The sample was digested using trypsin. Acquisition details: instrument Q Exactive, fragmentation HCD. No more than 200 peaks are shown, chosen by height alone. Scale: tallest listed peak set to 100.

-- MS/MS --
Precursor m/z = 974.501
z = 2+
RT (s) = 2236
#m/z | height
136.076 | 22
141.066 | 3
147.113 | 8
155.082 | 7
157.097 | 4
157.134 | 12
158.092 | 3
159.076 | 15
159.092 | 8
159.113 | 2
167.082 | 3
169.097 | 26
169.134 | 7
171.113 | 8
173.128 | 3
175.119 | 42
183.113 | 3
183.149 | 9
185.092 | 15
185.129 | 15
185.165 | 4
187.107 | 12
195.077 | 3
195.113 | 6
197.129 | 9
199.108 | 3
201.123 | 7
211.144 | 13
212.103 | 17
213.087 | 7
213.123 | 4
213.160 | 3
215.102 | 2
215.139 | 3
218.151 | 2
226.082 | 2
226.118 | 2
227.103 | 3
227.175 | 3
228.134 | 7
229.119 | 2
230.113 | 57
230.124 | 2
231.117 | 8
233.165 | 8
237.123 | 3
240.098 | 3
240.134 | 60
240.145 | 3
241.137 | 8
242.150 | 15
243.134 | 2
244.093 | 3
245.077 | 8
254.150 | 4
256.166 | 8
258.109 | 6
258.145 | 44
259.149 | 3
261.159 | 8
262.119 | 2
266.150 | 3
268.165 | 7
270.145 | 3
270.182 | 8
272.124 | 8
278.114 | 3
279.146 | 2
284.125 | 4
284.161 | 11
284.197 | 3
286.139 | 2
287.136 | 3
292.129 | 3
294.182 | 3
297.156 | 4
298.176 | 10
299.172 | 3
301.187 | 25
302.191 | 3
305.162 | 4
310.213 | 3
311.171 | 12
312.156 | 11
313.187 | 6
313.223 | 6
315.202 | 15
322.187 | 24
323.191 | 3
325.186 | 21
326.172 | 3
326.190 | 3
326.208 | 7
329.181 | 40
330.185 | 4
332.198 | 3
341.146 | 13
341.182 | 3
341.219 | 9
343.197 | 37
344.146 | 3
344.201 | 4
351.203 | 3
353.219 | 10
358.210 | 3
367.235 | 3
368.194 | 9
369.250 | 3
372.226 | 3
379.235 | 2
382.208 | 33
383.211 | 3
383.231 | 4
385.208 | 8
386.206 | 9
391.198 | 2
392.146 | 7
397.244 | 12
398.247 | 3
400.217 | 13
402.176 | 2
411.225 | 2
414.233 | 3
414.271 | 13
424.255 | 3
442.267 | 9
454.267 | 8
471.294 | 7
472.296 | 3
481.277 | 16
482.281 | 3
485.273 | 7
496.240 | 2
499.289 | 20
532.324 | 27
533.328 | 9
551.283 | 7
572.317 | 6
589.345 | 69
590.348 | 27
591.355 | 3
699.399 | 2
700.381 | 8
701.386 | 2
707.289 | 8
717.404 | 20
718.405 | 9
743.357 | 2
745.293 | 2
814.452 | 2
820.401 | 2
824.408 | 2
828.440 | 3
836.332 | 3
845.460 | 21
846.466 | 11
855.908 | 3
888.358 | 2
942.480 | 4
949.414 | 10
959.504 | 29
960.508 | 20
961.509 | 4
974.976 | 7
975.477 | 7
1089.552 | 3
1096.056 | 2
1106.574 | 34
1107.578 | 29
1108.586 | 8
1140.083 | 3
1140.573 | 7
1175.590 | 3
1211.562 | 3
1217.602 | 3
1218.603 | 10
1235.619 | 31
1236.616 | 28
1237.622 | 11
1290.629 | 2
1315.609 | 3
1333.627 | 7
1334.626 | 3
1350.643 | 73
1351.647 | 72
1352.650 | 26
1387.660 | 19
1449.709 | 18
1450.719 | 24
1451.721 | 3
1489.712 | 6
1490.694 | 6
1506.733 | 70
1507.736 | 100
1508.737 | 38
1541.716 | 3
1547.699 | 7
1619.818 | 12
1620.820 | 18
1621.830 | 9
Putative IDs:
1) VSAALGVDEFNQQGPLFR, 0.99
PTMs: none; Molecular formula: C87H134N24O27; Monoisotopic mass: 1946.9850 Da; Explained intensity: 74%; Cleavages seen: 15 of 17; Residues whose order the peaks leave open: V1-S2, P15-L16
Explained peaks:
y1: 175.12
y2: 322.19
y4: 532.32
y5: 589.35
y6: 717.40
y7: 845.46
y8: 959.50
y9: 1106.57
y10: 1235.62
y11: 1350.64
y12: 1449.71
y13: 1506.73
y14: 1619.82
b2: 187.11
b3: 258.15
b4: 329.18
b5: 442.27
b6: 499.29
y1-NH3: 158.09
y2-NH3: 305.16
y5-NH3: 572.32
y6-NH3: 700.38
y7-NH3: 828.44
y8-NH3: 942.48
y9-NH3: 1089.55
y10-H2O: 1217.60
y11-NH3: 1333.63
y13-NH3: 1489.71
b2-H2O: 169.10
b3-H2O: 240.13
b4-H2O: 311.17
b5-H2O: 424.26
b6-H2O: 481.28
b9-H2O: 824.41
a2: 159.11
a4: 301.19
a5: 414.27
a6: 471.29
int(SA-H2O): 141.07
int(GP): 155.08
int(GV): 157.10
int(AL-CO): 157.13
int(SA): 159.08
int(LG): 171.11
int(PL-CO): 183.15
int(AL): 185.13
int(PL): 211.14
int(SAA-H2O): 212.10
int(VD): 215.10
int(SAA): 230.11
int(LF-CO): 233.17
int(ALG): 242.15
int(DE): 245.08
int(AAL): 256.17
int(LF): 261.16
int(FN): 262.12
int(GPL): 268.17
int(LGV): 270.18
int(GVD): 272.12
int(AALG): 313.19
int(ALGV): 341.22
int(SAAL): 343.20
int(VDE): 344.15
int(PLF): 358.21
int(LGVD): 385.21
int(DEF): 392.15
int(SAA)+i: 231.12
b3-H2O+i: 241.14
b3+i: 259.15
a4+i: 302.19
y2+i: 323.19
b4+i: 330.19
int(SAAL)+i: 344.20
a6+i: 472.30
b6-H2O+i: 482.28
y4+i: 533.33
y5+i: 590.35
y5+2i: 591.36
y6-NH3+i: 701.39
y6+i: 718.41
y7+i: 846.47
y8+i: 960.51
y8+2i: 961.51
y9+i: 1107.58
y9+2i: 1108.59
y10+i: 1236.62
y10+2i: 1237.62
y11-NH3+i: 1334.63
y11+i: 1351.65
y11+2i: 1352.65
y12+i: 1450.72
y12+2i: 1451.72
y13+i: 1507.74
y13+2i: 1508.74
y14+i: 1620.82
y14+2i: 1621.83